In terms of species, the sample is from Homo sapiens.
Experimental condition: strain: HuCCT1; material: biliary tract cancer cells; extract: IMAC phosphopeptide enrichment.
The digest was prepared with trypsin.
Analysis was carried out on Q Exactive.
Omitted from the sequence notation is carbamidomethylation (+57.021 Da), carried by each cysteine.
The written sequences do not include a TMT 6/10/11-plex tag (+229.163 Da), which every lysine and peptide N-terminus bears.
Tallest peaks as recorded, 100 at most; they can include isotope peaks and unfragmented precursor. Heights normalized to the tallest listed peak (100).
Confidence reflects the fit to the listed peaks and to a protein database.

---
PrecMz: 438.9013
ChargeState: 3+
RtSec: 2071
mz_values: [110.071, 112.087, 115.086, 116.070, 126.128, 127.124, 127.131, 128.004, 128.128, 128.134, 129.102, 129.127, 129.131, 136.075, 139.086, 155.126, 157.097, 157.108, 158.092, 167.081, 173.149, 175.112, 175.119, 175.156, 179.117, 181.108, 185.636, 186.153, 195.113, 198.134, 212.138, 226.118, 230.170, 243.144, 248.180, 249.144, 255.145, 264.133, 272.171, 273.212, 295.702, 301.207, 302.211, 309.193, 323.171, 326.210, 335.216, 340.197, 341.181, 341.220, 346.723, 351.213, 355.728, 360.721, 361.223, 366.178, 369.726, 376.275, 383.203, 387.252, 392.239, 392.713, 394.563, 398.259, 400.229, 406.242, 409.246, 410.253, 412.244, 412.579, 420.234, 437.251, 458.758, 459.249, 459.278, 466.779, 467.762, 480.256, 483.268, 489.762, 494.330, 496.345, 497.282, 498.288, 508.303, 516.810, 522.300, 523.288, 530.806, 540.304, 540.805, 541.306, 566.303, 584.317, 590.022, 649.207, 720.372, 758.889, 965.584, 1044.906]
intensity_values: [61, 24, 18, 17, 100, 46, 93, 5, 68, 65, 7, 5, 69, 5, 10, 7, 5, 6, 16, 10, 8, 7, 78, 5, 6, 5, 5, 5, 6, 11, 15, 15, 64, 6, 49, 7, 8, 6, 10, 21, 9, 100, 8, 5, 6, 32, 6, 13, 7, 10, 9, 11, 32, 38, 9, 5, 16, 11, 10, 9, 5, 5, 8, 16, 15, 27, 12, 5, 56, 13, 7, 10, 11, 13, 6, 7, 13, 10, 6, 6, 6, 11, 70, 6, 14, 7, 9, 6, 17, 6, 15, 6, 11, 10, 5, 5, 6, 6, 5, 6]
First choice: APPRS[+79.9663]PPQR [0.99]
Modified residues: phosphorylation on S5
Theoretical neutral mass: 1313.6808 Da
Mass error: +0.9 ppm
Intensity explained: 59%
Bonds covered: 6 of 8
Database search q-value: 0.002
Source protein: Isoform 3 of Na(+)/H(+) exchange regulatory cofactor NHE-RF2 (NHERF2, Q15599-3)
Organism: Homo sapiens
Peak annotations:
112.087,immonium R-NH3
126.128,tag reporter
127.124,tag reporter
127.131,tag reporter
128.128,tag reporter
128.134,tag reporter
129.127,tag reporter
129.131,tag reporter
157.108,y(1)-H2O
158.092,y(1)-NH3
175.119,y(1)
230.170,whole tag
249.144,y(4)++
273.212,a(1)
301.207,b(1)
302.211,b(1) isotope
323.171,int. PPQ
326.210,b(4)++
351.213,int. PPR
360.721,b(5)-H3PO4++
361.223,b(5)-H3PO4++ isotope
383.203,y(3)-NH3
398.259,b(2)
400.229,y(3)
406.242,precursor-H3PO4+++
409.246,b(6)-H3PO4++
458.758,y(8)-H3PO4++
480.256,y(4)-NH3
497.282,y(4)
498.288,y(4) isotope
566.303,y(5)-H3PO4